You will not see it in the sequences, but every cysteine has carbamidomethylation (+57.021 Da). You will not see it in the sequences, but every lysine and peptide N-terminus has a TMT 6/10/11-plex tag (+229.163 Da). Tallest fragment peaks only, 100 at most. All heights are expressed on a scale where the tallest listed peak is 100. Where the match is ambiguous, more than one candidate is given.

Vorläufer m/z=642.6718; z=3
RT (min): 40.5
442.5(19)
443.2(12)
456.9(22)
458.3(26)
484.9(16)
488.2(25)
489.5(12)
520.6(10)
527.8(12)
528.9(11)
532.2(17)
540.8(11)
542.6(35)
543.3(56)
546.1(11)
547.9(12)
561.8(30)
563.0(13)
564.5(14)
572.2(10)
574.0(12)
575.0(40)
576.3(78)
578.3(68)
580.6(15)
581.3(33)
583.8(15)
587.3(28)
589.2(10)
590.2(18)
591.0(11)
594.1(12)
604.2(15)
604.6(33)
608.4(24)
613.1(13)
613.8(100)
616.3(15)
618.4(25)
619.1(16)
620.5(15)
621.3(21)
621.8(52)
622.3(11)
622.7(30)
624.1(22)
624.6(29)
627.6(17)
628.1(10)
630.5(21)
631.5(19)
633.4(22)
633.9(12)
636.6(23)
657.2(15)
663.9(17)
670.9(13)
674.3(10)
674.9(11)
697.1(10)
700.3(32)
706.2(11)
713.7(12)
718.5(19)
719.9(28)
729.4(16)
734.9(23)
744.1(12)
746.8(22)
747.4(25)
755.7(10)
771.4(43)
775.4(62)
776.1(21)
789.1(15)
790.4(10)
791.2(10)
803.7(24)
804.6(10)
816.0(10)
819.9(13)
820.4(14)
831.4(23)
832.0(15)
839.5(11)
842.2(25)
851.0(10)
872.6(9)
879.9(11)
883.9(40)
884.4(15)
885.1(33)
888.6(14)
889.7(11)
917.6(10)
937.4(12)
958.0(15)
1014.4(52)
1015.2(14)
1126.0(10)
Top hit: IDGEMHGDAALVEAIR
Assignment confidence: 99%
Competing matches: none
Calculated monoisotopic mass: 1924.9880 Da; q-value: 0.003; From protein: NADP-dependent malic enzyme (maeB, P76558); Protein's organism: Escherichia coli; Measured neutral mass: 1924.994 Da; Stretches of unproven order: I1-D2, G3-M5, G7-D8, E13-A14, I15-R16
Peak assignments: 488.2 [y4] | 542.6 [b8 2+] | 576.3 [y11 2+] | 578.3 [b9 2+] | 587.3 [y5] | 613.8 [b10 2+] | 700.3 [y6] | 719.9 [b12 2+] | 734.9 [y14 2+] | 771.4 [y7] | 775.4 [b5] | 819.9 [b14 2+] | 1014.4 [y10]

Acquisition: Taxon: Escherichia coli. Experimental condition: strain: DH5-alpha; material: cell lysate digest; medium: LB broth. Peptides were generated by digestion with trypsin. The mass spectrometer used was Orbitrap Fusion, with CID as the fragmentation method. The fragment scans are low resolution (about ±0.5 m/z).